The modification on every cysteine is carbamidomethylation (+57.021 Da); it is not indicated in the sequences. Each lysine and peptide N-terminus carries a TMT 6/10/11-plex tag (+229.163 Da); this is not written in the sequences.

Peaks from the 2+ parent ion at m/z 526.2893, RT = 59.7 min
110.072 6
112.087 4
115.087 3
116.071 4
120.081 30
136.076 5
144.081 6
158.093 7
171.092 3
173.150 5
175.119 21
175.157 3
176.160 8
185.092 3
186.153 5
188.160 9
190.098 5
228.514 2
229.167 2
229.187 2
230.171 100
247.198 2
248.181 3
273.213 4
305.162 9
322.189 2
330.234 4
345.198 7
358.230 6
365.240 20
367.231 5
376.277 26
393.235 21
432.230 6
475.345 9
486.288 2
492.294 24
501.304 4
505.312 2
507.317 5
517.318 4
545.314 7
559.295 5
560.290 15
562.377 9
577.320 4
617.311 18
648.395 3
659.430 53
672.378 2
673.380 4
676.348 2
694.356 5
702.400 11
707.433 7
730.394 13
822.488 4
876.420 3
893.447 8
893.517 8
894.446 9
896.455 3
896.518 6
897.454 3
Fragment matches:
175.119  y1 +R
322.189  y2 +F
492.294  y4 +GL
694.356  y6 +SD
358.230  b1 +Q
560.290  b3 +SD
617.311  b4 +G
730.394  b5 +L
158.093  y1-NH3
305.162  y2-NH3
676.348  y6-H2O
330.234  a1
702.400  a5
112.087  immonium R-NH3
120.081  immonium F
230.171  tag ion
Match: QSDGLFR
Certainty: good, 95%
Matched intensity: 45% | Backbone bonds with an ion: 5 of 6 | Organism: Saccharomyces cerevisiae | Neutral mass: 1050.564 Da | Termini: one end was not made by the enzyme | Order not fixed by the main ion series: S2-D3

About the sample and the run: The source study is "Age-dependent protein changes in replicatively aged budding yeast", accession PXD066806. organism=Saccharomyces cerevisiae. Sample conditions: strain: BY4743 (diploid); material: isolated nuclei. Digestion protease: trypsin. These spectra were measured on Q Exactive.